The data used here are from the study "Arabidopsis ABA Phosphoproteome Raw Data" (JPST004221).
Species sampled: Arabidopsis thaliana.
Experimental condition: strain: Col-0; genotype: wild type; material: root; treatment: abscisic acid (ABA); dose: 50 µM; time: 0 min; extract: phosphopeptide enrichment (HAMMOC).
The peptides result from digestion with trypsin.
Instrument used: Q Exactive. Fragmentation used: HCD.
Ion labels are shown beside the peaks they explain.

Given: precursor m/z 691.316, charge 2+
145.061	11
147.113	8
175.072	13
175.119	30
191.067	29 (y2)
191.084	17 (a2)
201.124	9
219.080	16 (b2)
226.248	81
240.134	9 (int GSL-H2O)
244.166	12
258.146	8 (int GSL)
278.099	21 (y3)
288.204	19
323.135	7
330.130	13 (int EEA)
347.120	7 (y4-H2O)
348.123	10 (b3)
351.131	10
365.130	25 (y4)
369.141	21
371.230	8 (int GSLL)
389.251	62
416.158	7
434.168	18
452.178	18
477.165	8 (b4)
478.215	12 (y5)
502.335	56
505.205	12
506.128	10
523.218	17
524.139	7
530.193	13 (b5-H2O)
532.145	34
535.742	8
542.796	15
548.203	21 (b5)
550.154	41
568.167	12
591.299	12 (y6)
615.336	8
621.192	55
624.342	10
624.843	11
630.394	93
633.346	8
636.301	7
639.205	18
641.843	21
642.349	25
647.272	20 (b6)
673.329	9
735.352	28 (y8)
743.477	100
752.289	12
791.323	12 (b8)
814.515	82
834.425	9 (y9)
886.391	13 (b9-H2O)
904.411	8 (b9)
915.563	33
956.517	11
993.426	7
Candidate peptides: {"SMEEAVGSLLSSGD": "90%"}
Theoretical neutral mass: 1380.6079 Da
Bond coverage: 10 of 13
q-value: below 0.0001